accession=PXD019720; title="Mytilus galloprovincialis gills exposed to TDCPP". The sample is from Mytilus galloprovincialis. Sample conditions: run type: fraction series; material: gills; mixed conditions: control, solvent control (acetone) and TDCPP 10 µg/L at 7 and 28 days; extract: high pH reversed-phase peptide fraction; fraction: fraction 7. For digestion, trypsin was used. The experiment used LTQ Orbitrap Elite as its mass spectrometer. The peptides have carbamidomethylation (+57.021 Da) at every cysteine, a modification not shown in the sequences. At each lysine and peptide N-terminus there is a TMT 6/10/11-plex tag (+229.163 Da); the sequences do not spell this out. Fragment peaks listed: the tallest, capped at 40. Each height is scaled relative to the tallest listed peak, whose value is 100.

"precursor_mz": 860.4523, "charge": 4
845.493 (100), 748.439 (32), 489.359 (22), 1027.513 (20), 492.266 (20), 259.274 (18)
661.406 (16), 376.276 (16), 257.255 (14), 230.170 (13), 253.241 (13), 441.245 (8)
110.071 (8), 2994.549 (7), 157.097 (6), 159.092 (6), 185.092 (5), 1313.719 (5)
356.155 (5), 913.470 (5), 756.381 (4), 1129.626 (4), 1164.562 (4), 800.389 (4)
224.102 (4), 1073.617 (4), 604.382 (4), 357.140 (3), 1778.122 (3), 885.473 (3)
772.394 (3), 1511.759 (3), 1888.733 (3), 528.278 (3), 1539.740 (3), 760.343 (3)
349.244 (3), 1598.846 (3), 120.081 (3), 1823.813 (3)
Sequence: FN[Deamidated]GGGHLNHSIFWEVLSPSGGGLPSGDLK
ID confidence: 98%
Formula: C151[13C]8H238N38[15N]2O45
Calculated mass: 3437.7774 Da
Backbone bonds with an ion: 14 of 28
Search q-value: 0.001
Fragment matches: 110.071 is Imm-H, 120.081 is Imm-F, 157.097 is internal SP-28, 159.092 is Imm-W, 185.092 is internal SP, 230.170 is intact tag, 349.244 is a1, 356.155 is internal PSGGG, 357.140 is internal PSGD, 376.276 is y1, 489.359 is y2, 492.266 is b2, 528.278 is internal WEVL, 604.382 is y3, 661.406 is y4, 748.439 is y5, 756.381 is b12(2+), 772.394 is a6, 800.389 is b6, 845.493 is y6, 885.473 is a7, 913.470 is b7, 1027.513 is b8, 1129.626 is y10, 1164.562 is b9, 1313.719 is y12, 1511.759 is b12